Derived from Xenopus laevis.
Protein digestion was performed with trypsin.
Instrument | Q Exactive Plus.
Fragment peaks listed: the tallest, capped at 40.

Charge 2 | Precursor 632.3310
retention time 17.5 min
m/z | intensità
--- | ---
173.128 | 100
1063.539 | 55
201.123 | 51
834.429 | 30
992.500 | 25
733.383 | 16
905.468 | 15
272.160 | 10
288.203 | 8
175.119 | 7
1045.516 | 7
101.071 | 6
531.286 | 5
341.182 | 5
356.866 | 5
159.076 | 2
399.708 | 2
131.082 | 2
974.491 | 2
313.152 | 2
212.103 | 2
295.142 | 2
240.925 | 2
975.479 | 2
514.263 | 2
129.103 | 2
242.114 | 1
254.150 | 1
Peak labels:
y1+ 175.12
y2+ 288.20
y7+ 834.43
y8+ 905.47
y9+ 992.50
y10+ 1063.54
b2+ 201.12
b3+ 272.16
y4-NH3+ 514.26
y9-H2O+ 974.49
y9-NH3+ 975.48
b3-H2O+ 254.15
b4-H2O+ 341.18
a2+ 173.13
AS-CO internal 131.08
AS internal 159.08
Candidates, best first:
1. TVASATTTNEIR, probability 99%
Mods: none
Molecular formula: C51H90N16O21
Precursor mass error: +0.6 ppm
Bond coverage: 6 of 11
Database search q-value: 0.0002
Order not fixed by the main ion series: T1-V2, T6-E10